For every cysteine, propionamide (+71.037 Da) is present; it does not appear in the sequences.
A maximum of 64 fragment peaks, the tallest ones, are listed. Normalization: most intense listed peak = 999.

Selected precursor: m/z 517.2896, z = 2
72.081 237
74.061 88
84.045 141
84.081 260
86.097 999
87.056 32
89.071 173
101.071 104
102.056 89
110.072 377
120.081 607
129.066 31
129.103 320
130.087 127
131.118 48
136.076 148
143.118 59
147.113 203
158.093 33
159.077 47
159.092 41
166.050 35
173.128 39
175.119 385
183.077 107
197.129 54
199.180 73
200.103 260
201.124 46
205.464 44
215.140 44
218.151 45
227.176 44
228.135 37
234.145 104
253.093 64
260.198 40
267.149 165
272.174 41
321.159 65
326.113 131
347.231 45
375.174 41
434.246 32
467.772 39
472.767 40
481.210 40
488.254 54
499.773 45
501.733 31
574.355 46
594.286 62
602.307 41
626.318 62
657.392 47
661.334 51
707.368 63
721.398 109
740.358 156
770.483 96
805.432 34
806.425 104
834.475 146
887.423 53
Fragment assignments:
y1+	147.113
y2+	321.159
y3+	434.246
b2+	159.077
y1-H2O+	129.103
y1-NH3+	130.087
a1+	74.061
immonium Q-NH3	84.045
immonium K-NH3	84.081
immonium L/I	86.097
immonium Q	101.071
Proposed peptide: TGSLQLICK (95%)
Mods: only the fixed ones; Molecular formula: C44H80N12O14S; Monoisotopic mass: 1032.5638 Da; Precursor error: +0.9 ppm; Matched intensity: 32%; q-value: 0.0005; Protein match: E3 ubiquitin-protein ligase ZFP91 (ZFP91, Q96JP5); Residues: 175-183; Precursor neutral mass: 1032.565 Da; Residues the ladder does not order: T1-G2, S3-L6

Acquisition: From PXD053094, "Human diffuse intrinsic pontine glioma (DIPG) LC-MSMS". Sampled organism(s): Homo sapiens. Sample details: material: anti-Flag immunoprecipitate from whole-cell lysate; extract: Flag affinity pull-down, SDS-PAGE gel bands. Proteins were subjected to digestion with trypsin. Acquisition: HCD on Q Exactive HF.